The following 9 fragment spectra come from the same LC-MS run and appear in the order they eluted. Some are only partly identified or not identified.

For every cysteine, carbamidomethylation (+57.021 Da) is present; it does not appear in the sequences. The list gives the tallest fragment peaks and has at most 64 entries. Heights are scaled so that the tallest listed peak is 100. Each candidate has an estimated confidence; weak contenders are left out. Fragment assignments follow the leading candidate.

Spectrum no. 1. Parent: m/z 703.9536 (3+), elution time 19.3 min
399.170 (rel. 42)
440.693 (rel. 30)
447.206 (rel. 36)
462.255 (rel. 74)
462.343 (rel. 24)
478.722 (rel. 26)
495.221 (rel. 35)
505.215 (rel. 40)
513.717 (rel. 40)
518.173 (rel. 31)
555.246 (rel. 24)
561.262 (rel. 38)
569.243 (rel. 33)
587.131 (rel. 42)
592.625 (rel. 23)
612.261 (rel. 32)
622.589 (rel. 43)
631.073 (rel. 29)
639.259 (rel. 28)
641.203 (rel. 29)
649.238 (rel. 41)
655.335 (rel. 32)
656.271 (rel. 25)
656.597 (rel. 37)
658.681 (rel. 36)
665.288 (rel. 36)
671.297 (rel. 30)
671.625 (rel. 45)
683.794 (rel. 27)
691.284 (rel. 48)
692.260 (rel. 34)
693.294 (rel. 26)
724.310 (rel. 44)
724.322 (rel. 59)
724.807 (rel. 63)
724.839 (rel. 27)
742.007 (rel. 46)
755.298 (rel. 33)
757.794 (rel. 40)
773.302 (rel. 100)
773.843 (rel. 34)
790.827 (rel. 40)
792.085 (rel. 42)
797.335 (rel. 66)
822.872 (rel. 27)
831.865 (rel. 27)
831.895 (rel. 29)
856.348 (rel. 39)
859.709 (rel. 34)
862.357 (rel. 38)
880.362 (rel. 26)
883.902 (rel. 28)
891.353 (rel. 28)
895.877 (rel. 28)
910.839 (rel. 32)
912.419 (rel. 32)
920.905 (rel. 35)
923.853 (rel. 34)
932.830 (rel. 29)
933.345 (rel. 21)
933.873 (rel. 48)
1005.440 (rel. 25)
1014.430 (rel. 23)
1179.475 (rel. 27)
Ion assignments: {"462.255": "y4", "656.271": "y17+++", "683.794": "b12++", "932.830": "b16++", "1005.440": "y9-H3PO4", "891.353": "b8-NH3", "495.221": "b9-H2O++", "671.297": "parent-H3PO4+++", "671.625": "parent-H3PO4+++ isotope"}
Sequence: (ac)-TTSHMNGHVTEES(ph)DSEVK - 0.55; anything else - 0.45

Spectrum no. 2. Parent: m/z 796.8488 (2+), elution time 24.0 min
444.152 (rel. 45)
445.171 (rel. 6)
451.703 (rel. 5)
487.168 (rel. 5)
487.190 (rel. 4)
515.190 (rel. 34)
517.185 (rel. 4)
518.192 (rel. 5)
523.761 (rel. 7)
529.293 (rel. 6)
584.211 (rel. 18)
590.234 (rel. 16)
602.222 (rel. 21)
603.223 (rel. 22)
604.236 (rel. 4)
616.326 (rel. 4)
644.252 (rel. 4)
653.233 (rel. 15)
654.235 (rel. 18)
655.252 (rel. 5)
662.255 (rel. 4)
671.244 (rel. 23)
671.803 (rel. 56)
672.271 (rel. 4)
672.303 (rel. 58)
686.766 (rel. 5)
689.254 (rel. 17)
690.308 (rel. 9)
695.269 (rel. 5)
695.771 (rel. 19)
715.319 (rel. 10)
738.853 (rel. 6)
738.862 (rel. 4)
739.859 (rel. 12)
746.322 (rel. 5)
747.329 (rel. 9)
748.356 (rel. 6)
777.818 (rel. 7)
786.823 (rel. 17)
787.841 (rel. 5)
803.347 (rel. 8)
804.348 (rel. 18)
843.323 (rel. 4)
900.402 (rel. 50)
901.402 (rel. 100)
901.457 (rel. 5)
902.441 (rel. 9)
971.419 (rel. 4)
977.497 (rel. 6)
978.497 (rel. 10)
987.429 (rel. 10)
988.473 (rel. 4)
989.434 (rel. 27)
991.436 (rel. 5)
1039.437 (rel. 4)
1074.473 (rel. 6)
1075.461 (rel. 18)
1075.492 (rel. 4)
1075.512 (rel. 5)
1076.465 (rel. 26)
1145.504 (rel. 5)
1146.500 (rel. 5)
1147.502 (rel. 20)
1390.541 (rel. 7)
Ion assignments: {"616.326": "y6", "977.497": "y9 +PTY", "671.803": "y12++ +PTS(ph)", "715.319": "y13++ +S", "523.761": "y10-H3PO4++", "787.841": "parent-H2O++", "672.303": "y12++ isotope"}
Sequence: YSPTS(ph)PTYSPTSPK - 0.80; anything else - 0.20

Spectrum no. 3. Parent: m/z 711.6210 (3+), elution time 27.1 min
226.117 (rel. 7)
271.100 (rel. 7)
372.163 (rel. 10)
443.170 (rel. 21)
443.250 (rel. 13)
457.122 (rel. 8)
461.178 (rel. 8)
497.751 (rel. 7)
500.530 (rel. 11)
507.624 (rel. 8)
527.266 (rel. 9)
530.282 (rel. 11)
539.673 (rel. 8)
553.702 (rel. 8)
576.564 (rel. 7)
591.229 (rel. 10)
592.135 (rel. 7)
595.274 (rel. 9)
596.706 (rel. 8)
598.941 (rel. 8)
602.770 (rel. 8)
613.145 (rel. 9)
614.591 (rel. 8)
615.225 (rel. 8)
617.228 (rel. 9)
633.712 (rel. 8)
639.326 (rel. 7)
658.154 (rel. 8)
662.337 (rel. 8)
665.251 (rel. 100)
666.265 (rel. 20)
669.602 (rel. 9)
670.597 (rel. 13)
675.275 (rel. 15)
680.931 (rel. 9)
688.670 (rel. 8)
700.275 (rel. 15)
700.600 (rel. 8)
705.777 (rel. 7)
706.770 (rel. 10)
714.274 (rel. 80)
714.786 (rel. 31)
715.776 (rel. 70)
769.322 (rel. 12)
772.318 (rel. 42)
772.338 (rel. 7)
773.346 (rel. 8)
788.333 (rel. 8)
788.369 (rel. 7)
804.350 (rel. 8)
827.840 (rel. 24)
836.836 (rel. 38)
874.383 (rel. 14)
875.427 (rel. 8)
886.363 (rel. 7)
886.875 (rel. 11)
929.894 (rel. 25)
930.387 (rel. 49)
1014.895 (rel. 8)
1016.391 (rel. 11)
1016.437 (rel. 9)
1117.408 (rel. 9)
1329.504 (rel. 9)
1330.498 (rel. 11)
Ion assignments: {"527.266": "y4", "874.383": "y7 +SME", "1117.408": "y8 +Y(ph)", "1329.504": "y10 +PD", "665.251": "y10++", "715.776": "y11++ +T", "772.318": "y12++ +L", "836.836": "y13++ +E", "886.363": "y14++ +V", "929.894": "y15++ +S", "461.178": "b4", "804.350": "b7 +ELT", "1016.437": "b9 +PD", "706.770": "y11-H2O++", "827.840": "y13-H2O++", "443.170": "b4-H2O", "443.250": "int VELT", "1330.498": "y10 isotope"}
Sequence: NCSVELTPDY(ph)SMESHQR - 0.99

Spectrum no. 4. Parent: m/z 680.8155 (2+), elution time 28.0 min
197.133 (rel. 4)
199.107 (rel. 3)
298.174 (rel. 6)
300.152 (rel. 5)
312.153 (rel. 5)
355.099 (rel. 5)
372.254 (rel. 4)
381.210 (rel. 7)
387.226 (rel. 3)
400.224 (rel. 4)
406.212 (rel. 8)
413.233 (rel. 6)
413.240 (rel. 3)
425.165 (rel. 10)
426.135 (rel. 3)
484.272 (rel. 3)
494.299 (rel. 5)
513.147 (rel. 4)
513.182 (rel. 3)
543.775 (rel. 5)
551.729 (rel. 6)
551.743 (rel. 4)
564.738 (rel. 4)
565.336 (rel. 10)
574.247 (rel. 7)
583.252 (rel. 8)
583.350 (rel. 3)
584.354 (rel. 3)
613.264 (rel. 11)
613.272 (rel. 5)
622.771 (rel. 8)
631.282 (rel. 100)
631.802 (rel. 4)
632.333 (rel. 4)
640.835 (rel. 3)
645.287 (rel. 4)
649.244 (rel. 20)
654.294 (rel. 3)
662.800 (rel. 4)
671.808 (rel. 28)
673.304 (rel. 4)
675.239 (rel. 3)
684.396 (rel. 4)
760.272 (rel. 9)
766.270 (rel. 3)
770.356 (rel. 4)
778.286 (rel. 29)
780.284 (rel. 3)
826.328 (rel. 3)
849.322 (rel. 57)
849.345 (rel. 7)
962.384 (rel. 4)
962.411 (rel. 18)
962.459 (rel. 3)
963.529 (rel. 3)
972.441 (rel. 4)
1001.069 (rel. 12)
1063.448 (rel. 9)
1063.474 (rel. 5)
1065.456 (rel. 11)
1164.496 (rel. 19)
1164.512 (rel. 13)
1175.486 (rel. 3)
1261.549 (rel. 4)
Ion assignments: {"406.212": "y3 +CVK", "649.244": "y4 +Y(ph)", "778.286": "y5 +E", "849.322": "y6 +A", "425.165": "y6++", "962.411": "y7 +L", "1063.448": "y8 +T", "1164.496": "y9 +T", "1261.549": "y10 +P", "631.282": "y10++", "298.174": "b3 +VPT", "583.350": "b6 +TLA", "760.272": "y5-H2O", "574.247": "y9-NH3++", "622.771": "y10-NH3++", "381.210": "b4-H2O", "494.299": "b5-H2O", "565.336": "b6-H2O", "671.808": "parent-H2O++", "199.107": "int PT", "387.226": "int TTLA", "413.240": "int PTTL"}
Sequence: VPTTLAEY(ph)CVK - 0.99

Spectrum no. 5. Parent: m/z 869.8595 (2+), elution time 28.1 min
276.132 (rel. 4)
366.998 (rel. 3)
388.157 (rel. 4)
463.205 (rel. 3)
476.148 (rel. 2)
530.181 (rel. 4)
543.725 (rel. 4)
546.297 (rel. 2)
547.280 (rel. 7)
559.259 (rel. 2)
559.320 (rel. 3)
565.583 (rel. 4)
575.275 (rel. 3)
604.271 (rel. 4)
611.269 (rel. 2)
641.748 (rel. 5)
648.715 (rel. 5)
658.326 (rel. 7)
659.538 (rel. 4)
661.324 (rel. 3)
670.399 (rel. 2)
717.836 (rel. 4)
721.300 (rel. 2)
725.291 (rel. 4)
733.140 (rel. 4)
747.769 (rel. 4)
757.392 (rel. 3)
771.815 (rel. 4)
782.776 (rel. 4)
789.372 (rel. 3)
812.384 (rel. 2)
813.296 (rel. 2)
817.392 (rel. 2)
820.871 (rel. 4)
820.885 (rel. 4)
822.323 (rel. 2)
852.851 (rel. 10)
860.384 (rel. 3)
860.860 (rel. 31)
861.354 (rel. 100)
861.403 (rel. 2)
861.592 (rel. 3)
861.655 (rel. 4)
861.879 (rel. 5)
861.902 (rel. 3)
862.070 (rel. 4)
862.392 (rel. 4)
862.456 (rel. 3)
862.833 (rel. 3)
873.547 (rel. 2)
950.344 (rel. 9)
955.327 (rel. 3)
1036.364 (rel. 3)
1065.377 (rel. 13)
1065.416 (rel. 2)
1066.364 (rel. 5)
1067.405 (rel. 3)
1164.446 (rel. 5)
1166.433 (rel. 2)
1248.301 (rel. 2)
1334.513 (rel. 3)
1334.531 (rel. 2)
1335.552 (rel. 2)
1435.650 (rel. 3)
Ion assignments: {"950.344": "y6", "1065.377": "y7 +D", "1164.446": "y8 +V", "1334.531": "y10 +GL", "276.132": "b2 +QF", "575.275": "b5 +EGL", "789.372": "b7 +VD", "388.157": "b3-NH3", "547.280": "a5", "820.871": "parent-H3PO4++", "860.860": "parent-H2O++", "861.354": "parent-NH3++"}
Sequence: QFEGLVDDCEY(ph)KR - 0.90

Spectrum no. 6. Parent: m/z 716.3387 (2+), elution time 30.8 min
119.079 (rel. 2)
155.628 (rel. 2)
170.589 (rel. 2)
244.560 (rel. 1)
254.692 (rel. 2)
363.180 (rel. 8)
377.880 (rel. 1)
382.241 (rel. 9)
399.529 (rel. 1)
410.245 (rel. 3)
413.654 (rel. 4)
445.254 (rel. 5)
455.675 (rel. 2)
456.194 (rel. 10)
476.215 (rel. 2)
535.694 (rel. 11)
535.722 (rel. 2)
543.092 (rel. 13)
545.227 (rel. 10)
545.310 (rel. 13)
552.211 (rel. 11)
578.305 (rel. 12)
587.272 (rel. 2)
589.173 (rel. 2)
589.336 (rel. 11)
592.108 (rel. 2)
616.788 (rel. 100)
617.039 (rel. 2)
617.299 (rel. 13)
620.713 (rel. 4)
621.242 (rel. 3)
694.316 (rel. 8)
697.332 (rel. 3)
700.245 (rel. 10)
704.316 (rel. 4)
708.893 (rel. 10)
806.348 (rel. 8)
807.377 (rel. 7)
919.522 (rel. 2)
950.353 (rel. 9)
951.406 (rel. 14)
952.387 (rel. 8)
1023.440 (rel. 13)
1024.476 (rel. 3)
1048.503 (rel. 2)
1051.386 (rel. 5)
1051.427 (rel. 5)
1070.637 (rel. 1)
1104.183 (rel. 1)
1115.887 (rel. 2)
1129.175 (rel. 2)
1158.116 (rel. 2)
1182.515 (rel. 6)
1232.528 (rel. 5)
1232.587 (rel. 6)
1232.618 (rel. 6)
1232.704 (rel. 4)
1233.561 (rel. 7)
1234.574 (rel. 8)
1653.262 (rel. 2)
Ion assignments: {"545.310": "y5", "951.406": "y7 +Y(ph)Y", "476.215": "y7++", "1232.587": "y10 +PLA", "616.788": "y10++", "410.245": "b4"}
Sequence: AQPLAY(ph)YEAAVR - 0.45; AQPLAYY(ph)EAAVR - 0.40
The doubt is over which residue is modified.

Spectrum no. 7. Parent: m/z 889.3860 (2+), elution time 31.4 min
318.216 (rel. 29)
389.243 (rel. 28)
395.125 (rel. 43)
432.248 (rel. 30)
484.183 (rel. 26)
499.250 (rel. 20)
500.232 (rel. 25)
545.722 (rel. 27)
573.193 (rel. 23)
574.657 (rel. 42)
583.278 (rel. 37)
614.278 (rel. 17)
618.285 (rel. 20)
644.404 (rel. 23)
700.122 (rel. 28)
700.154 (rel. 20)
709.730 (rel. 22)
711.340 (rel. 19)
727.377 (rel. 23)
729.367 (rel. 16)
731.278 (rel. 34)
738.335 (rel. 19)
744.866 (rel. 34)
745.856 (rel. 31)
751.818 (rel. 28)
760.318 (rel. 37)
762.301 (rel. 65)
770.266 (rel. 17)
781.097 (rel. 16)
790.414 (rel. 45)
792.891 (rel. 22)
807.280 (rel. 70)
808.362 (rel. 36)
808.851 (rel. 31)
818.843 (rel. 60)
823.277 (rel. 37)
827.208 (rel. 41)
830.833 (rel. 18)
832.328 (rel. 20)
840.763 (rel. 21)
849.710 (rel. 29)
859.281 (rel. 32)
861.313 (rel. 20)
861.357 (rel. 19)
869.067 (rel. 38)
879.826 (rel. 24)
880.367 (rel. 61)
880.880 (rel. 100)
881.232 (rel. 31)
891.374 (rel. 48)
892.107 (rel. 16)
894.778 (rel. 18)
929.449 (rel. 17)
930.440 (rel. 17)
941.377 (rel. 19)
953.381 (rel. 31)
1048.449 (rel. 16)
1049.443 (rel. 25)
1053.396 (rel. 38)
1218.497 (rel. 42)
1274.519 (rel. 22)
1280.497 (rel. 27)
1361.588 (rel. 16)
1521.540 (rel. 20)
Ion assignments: {"432.248": "y4", "1274.519": "y10", "1361.588": "y11 +S", "618.285": "b6", "861.313": "b7 +Y(ph)", "880.367": "parent-H2O++", "880.880": "parent-NH3++"}
Sequence: YPGVSNY(ph)QVEEDIGK - 0.90

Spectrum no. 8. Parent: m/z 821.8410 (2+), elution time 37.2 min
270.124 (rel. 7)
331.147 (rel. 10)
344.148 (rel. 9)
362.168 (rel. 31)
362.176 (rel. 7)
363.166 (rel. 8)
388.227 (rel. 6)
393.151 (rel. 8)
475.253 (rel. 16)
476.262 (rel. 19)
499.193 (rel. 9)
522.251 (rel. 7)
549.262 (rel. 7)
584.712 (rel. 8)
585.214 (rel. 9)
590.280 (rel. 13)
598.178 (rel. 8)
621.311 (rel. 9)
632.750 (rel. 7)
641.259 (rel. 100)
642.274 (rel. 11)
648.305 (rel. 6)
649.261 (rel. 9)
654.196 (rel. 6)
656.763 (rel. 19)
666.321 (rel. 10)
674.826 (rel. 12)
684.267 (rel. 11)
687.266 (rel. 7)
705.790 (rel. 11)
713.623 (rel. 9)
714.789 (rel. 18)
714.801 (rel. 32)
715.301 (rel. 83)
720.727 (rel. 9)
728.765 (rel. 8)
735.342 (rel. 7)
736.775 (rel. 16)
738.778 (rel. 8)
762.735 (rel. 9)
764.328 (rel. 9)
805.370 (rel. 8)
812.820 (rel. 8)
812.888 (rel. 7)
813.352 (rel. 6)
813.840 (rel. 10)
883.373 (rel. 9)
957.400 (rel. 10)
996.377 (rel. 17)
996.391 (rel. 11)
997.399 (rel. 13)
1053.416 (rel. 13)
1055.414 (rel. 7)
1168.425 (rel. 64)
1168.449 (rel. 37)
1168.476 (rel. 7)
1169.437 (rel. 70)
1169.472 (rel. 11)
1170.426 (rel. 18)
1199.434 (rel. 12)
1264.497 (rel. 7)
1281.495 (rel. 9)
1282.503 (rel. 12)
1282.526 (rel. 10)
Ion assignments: {"549.262": "y4", "1199.434": "y8", "656.763": "y9++ +L", "736.775": "y10++ +C", "331.147": "b3 +GLC", "687.266": "b5 +LY(ph)", "812.820": "parent-H2O++"}
Sequence: GLCLY(ph)YEDCIEK - 0.85; GLCLYY(ph)EDCIEK - 0.05
The doubt is over which residue is modified.

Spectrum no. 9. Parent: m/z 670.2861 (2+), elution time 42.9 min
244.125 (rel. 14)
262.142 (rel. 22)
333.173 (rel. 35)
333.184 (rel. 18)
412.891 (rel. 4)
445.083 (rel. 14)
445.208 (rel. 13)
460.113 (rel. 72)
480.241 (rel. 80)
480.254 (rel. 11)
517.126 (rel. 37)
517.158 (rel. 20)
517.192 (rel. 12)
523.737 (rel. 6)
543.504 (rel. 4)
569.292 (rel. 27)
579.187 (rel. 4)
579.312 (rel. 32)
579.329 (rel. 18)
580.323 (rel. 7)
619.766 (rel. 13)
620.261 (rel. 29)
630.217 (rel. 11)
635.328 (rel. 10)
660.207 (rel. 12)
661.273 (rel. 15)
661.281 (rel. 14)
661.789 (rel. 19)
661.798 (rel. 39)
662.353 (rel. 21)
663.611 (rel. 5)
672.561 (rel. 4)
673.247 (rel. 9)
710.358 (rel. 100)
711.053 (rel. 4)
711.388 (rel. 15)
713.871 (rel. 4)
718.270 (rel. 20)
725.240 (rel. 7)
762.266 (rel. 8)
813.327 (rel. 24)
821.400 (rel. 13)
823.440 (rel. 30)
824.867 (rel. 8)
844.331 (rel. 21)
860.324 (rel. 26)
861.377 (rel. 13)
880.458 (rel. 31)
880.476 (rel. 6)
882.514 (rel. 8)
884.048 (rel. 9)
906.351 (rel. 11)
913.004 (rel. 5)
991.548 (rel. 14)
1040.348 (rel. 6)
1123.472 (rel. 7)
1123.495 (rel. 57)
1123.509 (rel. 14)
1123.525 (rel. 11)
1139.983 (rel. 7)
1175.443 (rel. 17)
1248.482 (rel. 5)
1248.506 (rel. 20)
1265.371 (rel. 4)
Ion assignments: {"262.142": "y2 +DK", "333.173": "y3 +A", "480.241": "y4 +F", "579.312": "y5 +V", "710.358": "y6 +M", "823.440": "y7 +L", "880.458": "y8 +G", "1123.495": "y9 +Y(ph)", "619.766": "y10++ +D", "460.113": "b3 +TDY(ph)", "517.126": "b4 +G", "630.217": "b5 +L", "860.324": "b7 +MV", "244.125": "y2-H2O", "1175.443": "b10-H2O", "661.281": "parent-H2O++", "661.789": "parent-H2O++ isotope"}
Sequence: TDY(ph)GLMVFADK - 0.99

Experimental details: Organism(s): Homo sapiens. Sample conditions: strain: HEK293T; material: cell lysate; extract: TiO2 phosphopeptide enrichment. The protease here was trypsin.